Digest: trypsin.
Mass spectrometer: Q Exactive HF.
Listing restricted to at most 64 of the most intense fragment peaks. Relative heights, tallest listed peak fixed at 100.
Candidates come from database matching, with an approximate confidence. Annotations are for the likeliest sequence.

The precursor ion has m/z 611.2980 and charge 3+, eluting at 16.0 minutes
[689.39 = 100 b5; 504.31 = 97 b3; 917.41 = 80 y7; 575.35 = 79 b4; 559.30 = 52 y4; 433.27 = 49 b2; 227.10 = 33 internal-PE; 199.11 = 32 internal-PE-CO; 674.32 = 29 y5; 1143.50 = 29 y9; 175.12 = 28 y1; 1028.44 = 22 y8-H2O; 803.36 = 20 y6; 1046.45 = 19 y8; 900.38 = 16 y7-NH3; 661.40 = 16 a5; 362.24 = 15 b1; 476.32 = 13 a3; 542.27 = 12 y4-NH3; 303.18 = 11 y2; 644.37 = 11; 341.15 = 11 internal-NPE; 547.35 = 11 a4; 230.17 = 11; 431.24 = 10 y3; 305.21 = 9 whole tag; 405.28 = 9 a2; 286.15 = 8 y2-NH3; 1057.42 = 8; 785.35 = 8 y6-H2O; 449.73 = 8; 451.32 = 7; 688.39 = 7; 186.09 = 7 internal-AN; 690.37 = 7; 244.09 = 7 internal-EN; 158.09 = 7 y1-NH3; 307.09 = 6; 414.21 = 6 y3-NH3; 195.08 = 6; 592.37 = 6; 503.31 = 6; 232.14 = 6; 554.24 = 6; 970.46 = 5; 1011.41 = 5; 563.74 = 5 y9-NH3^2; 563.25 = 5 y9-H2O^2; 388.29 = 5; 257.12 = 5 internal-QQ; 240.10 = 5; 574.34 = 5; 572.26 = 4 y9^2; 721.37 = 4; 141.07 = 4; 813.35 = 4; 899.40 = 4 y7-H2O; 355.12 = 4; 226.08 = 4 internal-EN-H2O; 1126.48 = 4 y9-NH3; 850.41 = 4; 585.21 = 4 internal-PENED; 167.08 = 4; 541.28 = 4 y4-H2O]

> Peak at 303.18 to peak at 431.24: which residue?
Difference 128.06, in line with glutamine (Q) (residue mass 128.06).

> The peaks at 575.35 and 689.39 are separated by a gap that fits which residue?
They sit 114.04 apart, and that matches asparagine (N) (residue mass 114.04).

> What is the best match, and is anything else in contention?
[+304.2071]-GAAANPENEDQQQR
P(correct): 99%
Alternatives: none close

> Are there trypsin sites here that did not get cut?
The peptide contains none.

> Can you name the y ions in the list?
y1, y2, y3, y4, y5, y6, y7, y8 and y9.

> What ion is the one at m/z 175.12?
It is y1 at m/z 175.12: the last residue (R), charge 1+.

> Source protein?
Talin-2 (Tln2, Q71LX4), residues 880 to 893.